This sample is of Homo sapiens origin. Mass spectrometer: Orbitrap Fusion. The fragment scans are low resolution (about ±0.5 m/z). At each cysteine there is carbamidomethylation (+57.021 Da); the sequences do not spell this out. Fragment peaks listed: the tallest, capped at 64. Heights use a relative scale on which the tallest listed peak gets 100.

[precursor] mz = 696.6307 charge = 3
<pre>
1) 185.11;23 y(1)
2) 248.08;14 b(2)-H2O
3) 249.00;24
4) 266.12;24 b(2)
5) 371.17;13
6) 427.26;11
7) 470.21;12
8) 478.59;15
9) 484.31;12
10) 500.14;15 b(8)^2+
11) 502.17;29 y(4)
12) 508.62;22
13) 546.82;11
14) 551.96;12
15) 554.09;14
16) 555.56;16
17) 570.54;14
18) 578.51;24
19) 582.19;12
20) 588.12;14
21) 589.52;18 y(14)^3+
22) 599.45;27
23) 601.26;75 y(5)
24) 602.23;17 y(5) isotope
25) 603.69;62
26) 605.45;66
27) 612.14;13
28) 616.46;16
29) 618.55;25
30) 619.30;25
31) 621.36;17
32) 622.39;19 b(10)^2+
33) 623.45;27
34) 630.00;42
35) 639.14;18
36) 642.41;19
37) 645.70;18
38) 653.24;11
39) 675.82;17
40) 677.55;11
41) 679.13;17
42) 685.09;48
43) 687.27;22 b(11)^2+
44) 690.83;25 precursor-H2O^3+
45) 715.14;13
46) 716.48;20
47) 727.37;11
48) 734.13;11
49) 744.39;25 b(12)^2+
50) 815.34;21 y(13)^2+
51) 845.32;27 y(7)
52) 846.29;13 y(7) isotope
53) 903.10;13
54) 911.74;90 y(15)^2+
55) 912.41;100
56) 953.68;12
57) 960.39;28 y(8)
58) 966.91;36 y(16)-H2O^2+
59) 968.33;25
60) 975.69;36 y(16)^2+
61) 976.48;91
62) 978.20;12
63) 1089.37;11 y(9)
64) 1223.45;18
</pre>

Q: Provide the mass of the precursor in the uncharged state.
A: Using (m/z − 1.00728) × 3, the mass is 2086.870 Da.

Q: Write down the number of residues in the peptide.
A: 17 residues long.

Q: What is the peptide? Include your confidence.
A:
1. HQGHR(+10.01)DEEEDEDVSTER(+10.01) | 99%

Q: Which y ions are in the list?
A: y1, y4, y5, y7, y8, y9, y13, y14, y15 and y16.